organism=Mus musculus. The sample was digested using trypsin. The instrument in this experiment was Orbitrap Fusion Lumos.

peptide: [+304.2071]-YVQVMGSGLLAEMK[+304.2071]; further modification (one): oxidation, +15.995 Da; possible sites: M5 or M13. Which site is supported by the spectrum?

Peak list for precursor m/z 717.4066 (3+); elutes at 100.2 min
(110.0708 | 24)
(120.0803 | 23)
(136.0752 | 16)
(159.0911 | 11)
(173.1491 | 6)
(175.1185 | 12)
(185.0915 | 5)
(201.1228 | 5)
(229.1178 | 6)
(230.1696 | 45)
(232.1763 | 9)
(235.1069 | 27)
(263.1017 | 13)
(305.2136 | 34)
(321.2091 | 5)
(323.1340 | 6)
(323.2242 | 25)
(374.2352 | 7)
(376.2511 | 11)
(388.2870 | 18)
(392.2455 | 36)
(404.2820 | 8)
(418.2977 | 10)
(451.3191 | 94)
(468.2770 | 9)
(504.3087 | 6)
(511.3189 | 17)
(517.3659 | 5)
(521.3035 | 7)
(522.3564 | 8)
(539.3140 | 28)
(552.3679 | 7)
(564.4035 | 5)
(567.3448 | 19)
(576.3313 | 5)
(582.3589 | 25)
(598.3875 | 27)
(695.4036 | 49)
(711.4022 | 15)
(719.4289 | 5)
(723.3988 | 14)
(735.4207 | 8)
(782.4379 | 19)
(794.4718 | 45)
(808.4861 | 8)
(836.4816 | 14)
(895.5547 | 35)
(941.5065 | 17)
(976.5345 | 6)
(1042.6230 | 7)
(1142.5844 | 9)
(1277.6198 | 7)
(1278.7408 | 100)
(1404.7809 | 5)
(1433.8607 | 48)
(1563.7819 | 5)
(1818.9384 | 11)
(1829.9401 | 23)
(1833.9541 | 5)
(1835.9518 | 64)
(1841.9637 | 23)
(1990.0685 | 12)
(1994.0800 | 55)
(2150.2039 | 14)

M5 carries the modification: [+304.2071]-YVQVM[+15.9949]GSGLLAEMK[+304.2071]. Evidence: y2 at 582.3589, y4 at 782.4379 and b5 at 941.5065. Fits M5. Does not fit M13.

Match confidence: 0.90
Annotated peaks: immonium Y at 136.0752 | intact tag at 305.2136 | y1 at 451.3191 | b1 at 468.2770 | b2 at 567.3448 | y2 at 582.3589 | b3 at 695.4036 | y3 at 711.4022 | y4 at 782.4379 | b4 at 794.4718 | b5 at 941.5065 | b8 at 1142.5844